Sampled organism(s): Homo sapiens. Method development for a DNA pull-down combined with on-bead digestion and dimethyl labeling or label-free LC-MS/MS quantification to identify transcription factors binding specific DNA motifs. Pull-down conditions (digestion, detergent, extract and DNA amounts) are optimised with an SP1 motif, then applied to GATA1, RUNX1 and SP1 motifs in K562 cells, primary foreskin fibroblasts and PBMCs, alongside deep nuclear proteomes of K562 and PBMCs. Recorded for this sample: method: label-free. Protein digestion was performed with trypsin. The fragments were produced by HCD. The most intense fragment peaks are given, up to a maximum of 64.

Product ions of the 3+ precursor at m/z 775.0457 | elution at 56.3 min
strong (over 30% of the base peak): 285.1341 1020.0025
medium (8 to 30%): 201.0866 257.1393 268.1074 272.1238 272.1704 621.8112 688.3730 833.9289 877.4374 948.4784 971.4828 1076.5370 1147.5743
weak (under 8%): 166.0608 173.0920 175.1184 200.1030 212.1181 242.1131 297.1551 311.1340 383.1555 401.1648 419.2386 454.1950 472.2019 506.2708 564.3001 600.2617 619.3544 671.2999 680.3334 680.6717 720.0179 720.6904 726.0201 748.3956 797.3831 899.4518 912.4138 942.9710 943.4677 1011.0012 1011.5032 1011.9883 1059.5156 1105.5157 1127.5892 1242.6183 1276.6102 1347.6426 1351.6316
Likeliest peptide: FHPGSMPVIDDRPADAGSGAGLR (90%)
PTMs: none; Formula: C99H155N31O32S; Mass error: -1.0 ppm; Share of listed intensity explained: 62%; Cleavages seen: 10 of 22; Organism: Homo sapiens; Precursor neutral mass: 2322.115 Da; Order not shown by the fragments: P3-G4, P7-D10, P13-D15, A16-L22
Annotation: 175.1184: y1; 242.1131: internal PGS; 257.1393: a2; 285.1341: b2; 564.3001: y12^2+; 621.8112: y13^2+; 680.3334: y21^3+; 680.6717: y21^3+ M+1; 688.3730: y8; 726.0201: y22^3+; 833.9289: y17^2+; 899.4518: y18^2+; 942.9710: y19^2+; 943.4677: y19^2+ M+1; 948.4784: b9-18; 971.4828: y11; 1011.0012: y21-18^2+; 1011.5032: y21-18^2+ M+1; 1020.0025: y21^2+; 1127.5892: y12; 1242.6183: y13